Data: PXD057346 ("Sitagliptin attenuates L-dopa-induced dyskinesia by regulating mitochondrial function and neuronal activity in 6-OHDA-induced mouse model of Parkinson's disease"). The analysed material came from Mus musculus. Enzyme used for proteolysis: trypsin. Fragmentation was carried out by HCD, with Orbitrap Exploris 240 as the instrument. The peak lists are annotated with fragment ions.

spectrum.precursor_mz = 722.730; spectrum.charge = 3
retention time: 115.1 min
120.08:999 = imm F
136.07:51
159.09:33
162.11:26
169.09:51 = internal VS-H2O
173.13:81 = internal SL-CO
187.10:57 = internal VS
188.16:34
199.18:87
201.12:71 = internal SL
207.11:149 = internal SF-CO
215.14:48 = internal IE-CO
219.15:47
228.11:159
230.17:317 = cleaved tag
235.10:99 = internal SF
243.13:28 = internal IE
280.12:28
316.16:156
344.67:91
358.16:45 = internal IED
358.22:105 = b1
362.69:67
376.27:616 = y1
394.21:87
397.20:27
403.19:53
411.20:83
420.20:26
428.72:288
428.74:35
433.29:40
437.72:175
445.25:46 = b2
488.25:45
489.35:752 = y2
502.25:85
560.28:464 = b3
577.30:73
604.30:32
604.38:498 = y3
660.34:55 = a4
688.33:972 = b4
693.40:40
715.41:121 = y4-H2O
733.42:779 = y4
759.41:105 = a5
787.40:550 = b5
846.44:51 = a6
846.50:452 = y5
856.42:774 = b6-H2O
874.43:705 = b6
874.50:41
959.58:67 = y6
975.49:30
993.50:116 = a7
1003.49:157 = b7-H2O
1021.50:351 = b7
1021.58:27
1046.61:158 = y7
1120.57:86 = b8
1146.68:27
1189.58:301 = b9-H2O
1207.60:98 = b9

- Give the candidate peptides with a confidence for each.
    [+229.1629]-QSDQVSFVSLIEDLK[+229.1629]	0.99

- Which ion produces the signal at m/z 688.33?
  The ion observed at m/z 688.33 is b4. It represents the first 4 residues (QSDQ), charge 1+.